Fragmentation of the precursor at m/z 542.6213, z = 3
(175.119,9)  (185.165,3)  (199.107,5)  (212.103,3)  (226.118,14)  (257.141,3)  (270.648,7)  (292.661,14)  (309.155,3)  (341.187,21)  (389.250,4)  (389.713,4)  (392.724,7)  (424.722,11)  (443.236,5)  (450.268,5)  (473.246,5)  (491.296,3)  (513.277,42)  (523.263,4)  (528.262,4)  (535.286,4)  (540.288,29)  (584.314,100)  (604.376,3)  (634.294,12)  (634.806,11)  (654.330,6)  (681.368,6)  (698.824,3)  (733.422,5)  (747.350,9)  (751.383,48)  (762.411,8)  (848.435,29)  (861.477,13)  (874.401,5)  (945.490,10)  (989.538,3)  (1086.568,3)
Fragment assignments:
175.119: y1+
443.236: y5+
540.288: y6+
270.648: y6++
654.330: y7+
751.383: y8+
848.435: y9+
424.722: y9++
945.490: y10+
473.246: y10++
513.277: b4+
257.141: b4++
584.314: b5+
292.661: b5++
681.368: b6+
341.187: b6++
389.713: b7++
1086.568: b10+
523.263: y6-NH3+
212.103: internal-PN
309.155: internal-PPN
Peptide: RLQDAPPPPNPGGGPR (almost certain)
Modifications: none; Calculated mass: 1624.8434 Da; Mass error: -0.8 ppm; Intensity explained: 75%; Cleavages seen: 9 of 15; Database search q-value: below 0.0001; From protein: DNA polymerase III subunit gamma/tau (dnaX, Q5LML3); Location: 384-399; Organism: Ruegeria pomeroyi; Order taken from the database: R1-D4, G12-P15

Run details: Organisms in this study: Alteromonas macleodii and Ruegeria pomeroyi DSS-3. The sample: strain: DSS-3; material: cells; medium: acetate. The sample was digested using trypsin. Acquired on Orbitrap Fusion.